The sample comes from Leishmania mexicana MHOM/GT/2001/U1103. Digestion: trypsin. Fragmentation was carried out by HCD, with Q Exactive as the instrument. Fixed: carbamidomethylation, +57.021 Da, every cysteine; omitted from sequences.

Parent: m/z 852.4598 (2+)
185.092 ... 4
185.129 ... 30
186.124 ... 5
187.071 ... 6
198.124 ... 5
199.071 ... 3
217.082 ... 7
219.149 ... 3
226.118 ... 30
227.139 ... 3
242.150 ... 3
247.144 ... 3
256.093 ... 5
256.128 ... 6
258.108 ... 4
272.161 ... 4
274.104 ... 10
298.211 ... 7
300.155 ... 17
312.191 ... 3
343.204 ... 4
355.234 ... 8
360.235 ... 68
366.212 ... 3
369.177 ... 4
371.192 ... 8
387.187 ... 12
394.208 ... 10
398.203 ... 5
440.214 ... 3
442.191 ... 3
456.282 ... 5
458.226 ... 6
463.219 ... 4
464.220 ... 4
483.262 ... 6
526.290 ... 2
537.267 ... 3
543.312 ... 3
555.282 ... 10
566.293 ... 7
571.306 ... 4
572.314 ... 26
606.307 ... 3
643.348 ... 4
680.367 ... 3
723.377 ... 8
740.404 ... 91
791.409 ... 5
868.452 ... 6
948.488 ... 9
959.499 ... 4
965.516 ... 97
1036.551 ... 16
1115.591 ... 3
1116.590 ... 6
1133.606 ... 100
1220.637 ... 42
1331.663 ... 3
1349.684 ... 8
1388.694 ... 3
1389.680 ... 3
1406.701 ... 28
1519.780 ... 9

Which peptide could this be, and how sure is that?
  AILGESPAPQPAPDGKR (99%)

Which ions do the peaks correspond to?
int SP = 185.092, b2+ = 185.129, int GK = 186.124, int GE = 187.071, int PQ-CO = 198.124, int ES-H2O = 199.071, int ES = 217.082, int PQ = 226.118, int GES-H2O = 256.093, int SPA = 256.128, int GES = 274.104, b3+ = 298.211, int LGE = 300.155, y3-NH3+ = 343.204, b4+ = 355.234, y3+ = 360.235, int LGES = 387.187, int PAPQ = 394.208, int PDGK = 398.203, y9++ = 483.262, a6+ = 543.312, y5-NH3+ = 555.282, int PAPDGK = 566.293, b6+ = 571.306, y5+ = 572.314, y6+ = 643.348, y7-NH3+ = 723.377, y7+ = 740.404, y9-NH3+ = 948.488, y9+ = 965.516, y10+ = 1036.551, y11-NH3+ = 1116.590, y11+ = 1133.606, y12+ = 1220.637, y13-H2O+ = 1331.663, y13+ = 1349.684, y14-H2O+ = 1388.694, y14-NH3+ = 1389.680, y14+ = 1406.701, y15+ = 1519.780

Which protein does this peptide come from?
Elongation of fatty acids protein (LMXM_14_0670, E9APR2), residues 44 to 60.

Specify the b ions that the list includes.
b2, b3, b4 and b6.

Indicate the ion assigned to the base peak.
The signal at m/z 1133.606 is annotated y11+: the last 11 residues (PAPQPAPDGKR), charge 1+.

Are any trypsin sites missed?
Missed cleavages: 1; C-terminal to K16.